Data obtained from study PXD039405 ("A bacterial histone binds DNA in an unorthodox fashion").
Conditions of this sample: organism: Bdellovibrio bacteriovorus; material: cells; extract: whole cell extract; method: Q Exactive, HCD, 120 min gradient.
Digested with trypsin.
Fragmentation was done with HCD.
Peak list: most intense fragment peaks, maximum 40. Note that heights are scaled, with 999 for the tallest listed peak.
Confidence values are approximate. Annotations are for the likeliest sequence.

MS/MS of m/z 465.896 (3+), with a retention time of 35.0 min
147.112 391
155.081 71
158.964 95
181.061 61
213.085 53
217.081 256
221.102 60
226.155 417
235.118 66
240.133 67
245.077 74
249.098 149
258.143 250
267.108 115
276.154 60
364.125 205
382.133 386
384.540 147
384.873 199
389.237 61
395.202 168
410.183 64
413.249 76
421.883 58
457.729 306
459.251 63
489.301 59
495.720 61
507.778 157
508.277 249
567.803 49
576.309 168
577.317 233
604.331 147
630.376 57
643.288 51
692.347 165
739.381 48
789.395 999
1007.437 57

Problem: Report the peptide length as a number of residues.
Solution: Peptide length = 12 residues.

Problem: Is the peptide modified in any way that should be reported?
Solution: No, nothing to report.

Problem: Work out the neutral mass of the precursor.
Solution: 1394.666 Da; that is (m/z − 1.00728) times 3.

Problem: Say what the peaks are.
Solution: {"147.112": "y1", "213.085": "internal PD", "217.081": "a2", "226.155": "internal PK", "235.118": "internal HP", "245.077": "b2", "249.098": "internal EH-H2O", "258.143": "y2-H2O", "267.108": "internal EH", "276.154": "y2", "364.125": "b3-H2O", "382.133": "b3", "384.540": "y10(3+)", "384.873": "y10(3+) isotope", "389.237": "y3", "395.202": "y7(2+)", "410.183": "b7(2+)", "459.251": "y8(2+)", "507.778": "y9(2+)", "576.309": "y10(2+)", "577.317": "y5", "643.288": "internal PDSTLE", "692.347": "y6", "789.395": "y7", "1007.437": "b9"}

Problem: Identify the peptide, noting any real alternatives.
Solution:
- DEHPKPDSTLEK (very strong)